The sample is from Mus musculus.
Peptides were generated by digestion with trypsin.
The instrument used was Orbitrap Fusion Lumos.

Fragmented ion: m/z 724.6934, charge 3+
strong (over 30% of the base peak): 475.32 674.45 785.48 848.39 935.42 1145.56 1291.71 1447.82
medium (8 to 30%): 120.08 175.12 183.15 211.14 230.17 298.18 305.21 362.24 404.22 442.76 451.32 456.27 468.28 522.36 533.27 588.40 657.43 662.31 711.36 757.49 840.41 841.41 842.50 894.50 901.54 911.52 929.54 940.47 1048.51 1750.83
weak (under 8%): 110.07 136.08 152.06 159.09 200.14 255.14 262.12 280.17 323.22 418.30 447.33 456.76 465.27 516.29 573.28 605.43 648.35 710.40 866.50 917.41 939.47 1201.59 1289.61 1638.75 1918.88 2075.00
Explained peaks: y1 +R 175.12 | y3 +TQ 404.22 | y4 +E 533.27 | y5 +E 662.31 | y6 +W 848.39 | y7 +S 935.42 | y8 +L 1048.51 | y9 +P 1145.56 | y9^2 573.28 | y11 +GS 1289.61 | b1 +[+304.2071]-G 362.24 | b2 +L 475.32 | b3 +L 588.40 | b6 +S[+79.9663]QG 940.47 | y7-H2O 917.41 | b4-H3PO4 657.43 | b5-H3PO4 785.48 | b6-H3PO4 842.50 | b7-H3PO4 929.54 | b13-H2O 1750.83 | a2 447.33 | int PL-CO 183.15 | int PL 211.14 | int SPL-H2O 280.17 | int SPL 298.18 | immonium W 159.09 | whole tag 305.21
Best hit: [+304.2071]-GLLS[+79.9663]QGSPLSWEETQR - 0.99
Modified residues: a TMTpro tag on the N-terminus and phosphorylation on S4; Theoretical neutral mass: 2171.0585 Da; Mass error: -0.0 ppm; Explained intensity: 54%; Cleavages seen: 13 of 15; Observed mass: 2171.058 Da